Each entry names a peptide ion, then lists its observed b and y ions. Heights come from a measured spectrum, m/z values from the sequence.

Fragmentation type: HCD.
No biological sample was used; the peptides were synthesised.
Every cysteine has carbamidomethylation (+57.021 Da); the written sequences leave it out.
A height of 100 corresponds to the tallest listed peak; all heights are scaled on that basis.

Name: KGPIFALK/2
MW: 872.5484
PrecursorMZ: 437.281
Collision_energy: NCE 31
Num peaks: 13
147.113 55 y1
186.124 9 b2
260.197 17 y2
331.234 15 y3
344.723 23 y6^2+
396.261 6 b4
478.302 23 y4
543.329 9 b5
591.386 6 y5
614.366 23 b6
688.439 43 y6
727.450 22 b7
745.461 100 y7

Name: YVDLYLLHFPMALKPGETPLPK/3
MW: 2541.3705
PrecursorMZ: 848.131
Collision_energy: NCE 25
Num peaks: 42
147.113 2 y1
244.166 39 y2
263.139 18 b2
357.250 1 y3
378.166 28 b3
419.737 10 y8^2+
454.302 4 y4
483.785 12 y9^2+
491.250 13 b4
540.327 1 y10^2+
555.350 6 y5
575.845 2 y11^2+
582.808 1 b9^2+
654.313 10 b5
689.892 12 y13^2+
696.855 2 b11^2+
732.373 9 b12^2+
741.414 3 y7
763.426 20 y14^2+
767.397 10 b6
788.915 3 b13^2+
831.955 35 y15^2+
838.467 100 y8
852.963 6 b14^2+
880.482 7 b7
888.497 24 y16^2+
901.489 2 b15^2+
945.039 22 y17^2+
966.562 6 y9
994.521 2 b17^2+
1017.540 8 b8
1026.571 22 y18^2+
1079.646 2 y10
1083.113 4 y19^2+
1140.627 19 y20^2+
1150.113 14 b20^2+
1164.609 9 b9
1190.161 2 y21^2+
1378.776 7 y13
1392.702 1 b11
1463.739 7 b12
1576.823 14 b13

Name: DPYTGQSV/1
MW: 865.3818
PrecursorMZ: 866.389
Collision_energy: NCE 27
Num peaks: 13
118.086 3 y1
205.118 7 y2
213.087 20 b2
333.177 12 y3
376.150 65 b3
390.198 6 y4
477.198 100 b4
491.246 48 y5
534.219 36 b5
654.309 13 y6
662.278 98 b6
749.310 54 b7
751.362 13 y7

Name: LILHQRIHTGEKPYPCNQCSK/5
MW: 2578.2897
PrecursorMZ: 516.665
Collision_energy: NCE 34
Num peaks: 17
147.113 98 y1
227.175 83 b2
234.145 50 y2
394.175 100 y3
433.582 13 b11^3+
447.184 78 y7^2+
506.314 16 b8^2+
522.234 33 y4
562.986 34 b14^3+
636.277 73 y5
649.870 28 b11^2+
701.667 42 y17^3+
713.917 17 b12^2+
747.353 27 y18^3+
796.308 36 y6
893.360 77 y7
1153.476 16 y9

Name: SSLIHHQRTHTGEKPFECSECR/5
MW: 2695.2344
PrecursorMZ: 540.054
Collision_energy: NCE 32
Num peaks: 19
175.071 51 b2
175.119 19 y1
288.155 12 b3
335.150 69 y2
356.131 12 y5^2+
464.192 28 y3
538.282 32 b14^3+
542.713 41 y8^2+
551.224 72 y4
674.635 36 y16^3+
699.792 11 y11^2+
711.255 87 y5
720.322 100 y17^3+
750.316 18 y12^2+
766.008 66 y18^3+
803.703 18 y19^3+
840.297 45 y6
987.366 19 y7
1084.419 56 y8

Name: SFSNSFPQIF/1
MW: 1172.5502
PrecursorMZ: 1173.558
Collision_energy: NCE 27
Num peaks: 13
166.086 1 y1
235.108 2 b2
279.170 2 y2
322.140 1 b3
407.229 3 y3
436.183 3 b4
504.282 100 y4
523.215 3 b5
651.350 10 y5
670.283 8 b6
767.336 2 b7
895.394 5 b8
1008.479 9 b9

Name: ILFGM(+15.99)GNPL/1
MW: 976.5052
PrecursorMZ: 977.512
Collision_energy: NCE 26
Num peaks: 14
227.175 3 b2
229.155 15 y2
343.198 3 y3
374.244 1 b3
400.219 2 y4
431.265 2 b4
547.254 3 y5
578.301 13 b5
604.276 23 y6
635.322 14 b6
749.365 100 b7
751.344 30 y7
846.418 8 b8
864.428 4 y8

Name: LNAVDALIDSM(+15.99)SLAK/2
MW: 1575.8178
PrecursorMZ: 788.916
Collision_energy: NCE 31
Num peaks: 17
147.113 11 y1
218.150 8 y2
228.134 63 b2
299.171 100 b3
331.234 4 y3
398.240 8 b4
513.267 6 b5
584.304 14 b6
652.333 17 y6
697.388 7 b7
767.360 35 y7
880.444 54 y8
993.529 36 y9
1064.566 26 y10
1179.593 61 y11
1278.661 21 y12
1349.698 18 y13

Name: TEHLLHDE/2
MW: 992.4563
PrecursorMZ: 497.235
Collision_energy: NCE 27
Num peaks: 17
148.060 5 y1
231.098 17 b2
263.087 23 y2
366.195 12 b6^2+
368.156 20 b3
382.190 100 y6^2+
400.146 20 y3
423.709 34 b7^2+
446.712 10 y7^2+
481.241 10 b4
513.230 15 y4
594.325 9 b5
626.314 21 y5
731.383 7 b6
763.373 31 y6
846.410 1 b7
892.416 1 y7

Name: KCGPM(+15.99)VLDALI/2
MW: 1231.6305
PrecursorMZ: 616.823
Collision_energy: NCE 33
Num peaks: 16
132.102 80 y1
245.186 52 y2
289.133 11 b2
295.625 14 b5^2+
345.159 16 b6^2+
346.154 6 b3
401.701 13 b7^2+
459.215 32 b8^2+
494.733 13 b9^2+
551.275 4 b10^2+
590.242 28 b5
689.311 47 b6
802.395 17 b7
917.422 44 b8
988.459 100 b9
1101.543 23 b10